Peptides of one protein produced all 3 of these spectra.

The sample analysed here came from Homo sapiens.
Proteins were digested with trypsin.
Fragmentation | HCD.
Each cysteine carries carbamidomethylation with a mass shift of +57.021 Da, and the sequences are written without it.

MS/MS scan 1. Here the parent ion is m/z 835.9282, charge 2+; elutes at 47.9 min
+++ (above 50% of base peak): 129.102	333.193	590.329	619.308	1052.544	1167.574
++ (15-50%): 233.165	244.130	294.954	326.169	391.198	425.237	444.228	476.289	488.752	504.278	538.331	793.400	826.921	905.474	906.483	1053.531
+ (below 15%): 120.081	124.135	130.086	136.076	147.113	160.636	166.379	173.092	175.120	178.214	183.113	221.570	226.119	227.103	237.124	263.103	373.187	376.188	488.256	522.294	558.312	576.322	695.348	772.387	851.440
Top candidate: KDFIN[+0.9840]FISDKEWK [almost certain, 99%]
Interpreted peaks: 1167.574 -> y9 | 1052.544 -> y8 | 333.193 -> y2 | 590.329 -> y4 | 619.308 -> b5 | 129.102 -> y1-H2O | 826.921 -> precursor-H2O++ | 244.130 -> b2 | 504.278 -> b4 | 444.228 -> y3-H2O | 391.198 -> b3 | 476.289 -> a4 | 905.474 -> y7 | 147.113 -> y1 | 263.103 -> int(DF) | 120.081 -> F immonium | 376.188 -> int(DFI) | 227.103 -> b2-NH3 | 373.187 -> b3-H2O | 226.119 -> b2-H2O | 130.086 -> y1-NH3

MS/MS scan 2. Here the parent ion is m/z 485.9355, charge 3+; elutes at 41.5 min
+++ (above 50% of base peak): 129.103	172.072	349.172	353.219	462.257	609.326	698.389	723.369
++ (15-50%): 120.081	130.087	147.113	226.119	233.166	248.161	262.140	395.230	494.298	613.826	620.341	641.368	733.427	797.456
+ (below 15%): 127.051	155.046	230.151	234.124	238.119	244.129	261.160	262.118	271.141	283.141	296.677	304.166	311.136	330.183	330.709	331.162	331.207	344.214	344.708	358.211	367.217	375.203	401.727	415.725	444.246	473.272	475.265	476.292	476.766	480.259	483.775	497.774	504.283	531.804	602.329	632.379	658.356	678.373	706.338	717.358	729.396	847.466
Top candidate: TKKDFINFISDK [almost certain, 99%]
Interpreted peaks: 349.172 -> y3 | 723.369 -> y6 | 462.257 -> y4 | 609.326 -> y5 | 129.103 -> y1-H2O | 120.081 -> F immonium | 147.113 -> y1 | 262.140 -> y2 | 733.427 -> b6 | 620.341 -> b5 | 130.087 -> y1-NH3 | 233.166 -> int(FI-CO) | 613.826 -> y10++ | 234.124 -> int(NF-CO) | 367.217 -> b6++ | 230.151 -> b2 | 706.338 -> y6-NH3 | 375.203 -> int(FIN) | 847.466 -> b7 | 262.118 -> int(NF) | 261.160 -> int(FI) | 480.259 -> precursor-NH3+++ | 244.129 -> y2-H2O | 473.272 -> b4 | 331.162 -> y3-H2O | 415.725 -> b7-NH3++ | 497.774 -> b8++ | 602.329 -> b5-H2O | 358.211 -> b6-H2O++ | 504.283 -> int(KDFI) | 444.246 -> y4-H2O

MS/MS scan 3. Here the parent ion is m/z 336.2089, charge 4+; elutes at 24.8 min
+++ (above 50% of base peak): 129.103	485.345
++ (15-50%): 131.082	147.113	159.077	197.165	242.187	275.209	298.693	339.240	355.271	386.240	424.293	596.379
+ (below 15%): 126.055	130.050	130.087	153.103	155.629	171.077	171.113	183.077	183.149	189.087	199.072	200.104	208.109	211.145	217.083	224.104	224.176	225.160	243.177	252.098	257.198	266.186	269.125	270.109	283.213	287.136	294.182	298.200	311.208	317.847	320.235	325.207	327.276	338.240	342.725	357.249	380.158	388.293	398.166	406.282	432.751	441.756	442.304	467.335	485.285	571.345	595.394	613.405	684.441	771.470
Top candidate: KLLSESAQPLKK [almost certain, 99%]
Interpreted peaks: 485.345 -> y4 | 129.103 -> y1-H2O | 424.293 -> b4-H2O | 131.082 -> int(SA-CO) | 242.187 -> b2 | 275.209 -> y2 | 355.271 -> b3 | 596.379 -> y5-NH3 | 298.693 -> y5-NH3++ | 386.240 -> y7++ | 339.240 -> int(PLK) | 147.113 -> y1 | 159.077 -> int(SA) | 225.160 -> b2-NH3 | 199.072 -> int(SE-H2O) | 200.104 -> int(AQ) | 442.304 -> b4 | 183.149 -> int(PL-CO) | 130.087 -> y1-NH3 | 211.145 -> int(PL) | 287.136 -> int(SAQ) | 441.756 -> y8-H2O++ | 224.176 -> b2-H2O | 189.087 -> int(SE-CO) | 388.293 -> y3 | 217.083 -> int(SE) | 257.198 -> y2-H2O | 613.405 -> y5 | 243.177 -> y4++ | 269.125 -> int(SAQ-H2O) | 342.725 -> y6++ | 684.441 -> y6 | 327.276 -> a3 | 771.470 -> y7 | 571.345 -> b5 | 467.335 -> y4-H2O

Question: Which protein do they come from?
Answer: Thioredoxin-related transmembrane protein 1 (TMX1, Q9H3N1).

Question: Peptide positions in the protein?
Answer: TKKDFINFISDK (119-130), KDFINFISDKEWK (121-133), KLLSESAQPLKK (223-234).

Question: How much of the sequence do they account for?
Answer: Residue count: 27 covered of 280 total (10%).